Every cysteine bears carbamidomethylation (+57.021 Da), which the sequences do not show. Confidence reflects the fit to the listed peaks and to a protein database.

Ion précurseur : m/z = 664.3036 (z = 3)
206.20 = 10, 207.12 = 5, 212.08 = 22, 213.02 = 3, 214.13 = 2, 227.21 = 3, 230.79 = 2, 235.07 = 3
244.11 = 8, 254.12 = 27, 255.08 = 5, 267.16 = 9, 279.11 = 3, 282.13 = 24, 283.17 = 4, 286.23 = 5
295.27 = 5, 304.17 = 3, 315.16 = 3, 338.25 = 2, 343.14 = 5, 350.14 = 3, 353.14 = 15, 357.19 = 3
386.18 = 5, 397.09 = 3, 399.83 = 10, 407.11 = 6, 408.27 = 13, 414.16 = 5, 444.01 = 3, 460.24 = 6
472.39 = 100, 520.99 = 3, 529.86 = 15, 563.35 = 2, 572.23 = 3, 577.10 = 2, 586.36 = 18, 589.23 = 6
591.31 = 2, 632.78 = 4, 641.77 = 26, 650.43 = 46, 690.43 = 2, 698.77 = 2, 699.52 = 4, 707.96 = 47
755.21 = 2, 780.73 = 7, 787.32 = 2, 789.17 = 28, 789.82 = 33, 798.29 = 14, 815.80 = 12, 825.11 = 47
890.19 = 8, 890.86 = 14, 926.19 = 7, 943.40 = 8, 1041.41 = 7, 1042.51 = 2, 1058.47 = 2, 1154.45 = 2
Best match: GT(-h2o)AMAYDQIDGAPEERER (0.85)
Molecular formula: C82H127N25O31S | Backbone bonds with an ion: 12 of 17 | From protein: Elongation factor Tu (tuf, P33166) | Residues the ladder does not order: G1-A3, G11-A12, P13-E14, E17-R18
Explained peaks: 212.08 b_3; 304.17 y_2; 343.14 b_4; 408.27 y_6^2; 414.16 b_5; 460.24 y_3; 472.39 y_12^3 or y_8^2; 529.86 y_9^2; 572.23 y_4-17; 586.36 y_10^2; 589.23 y_4; 641.77 y_11-17^2 or y_11-18^2; 650.43 y_11^2; 707.96 y_12^2; 789.82 y_13^2; 798.29 y_6-17; 825.11 y_14^2; 890.86 y_15^2; 943.40 y_8; 1058.47 y_9

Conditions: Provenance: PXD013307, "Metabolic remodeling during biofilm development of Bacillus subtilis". Material from Bacillus subtilis subsp. subtilis NCIB 3610 = ATCC 6051 = DSM 10 was analysed. Experimental condition: strain: NCIB 3610; material: pellicle biofilm cells; time: 28 h. Protein cleavage by trypsin. The method of fragmentation was HCD. The fragment scans are low resolution (about ±0.5 m/z).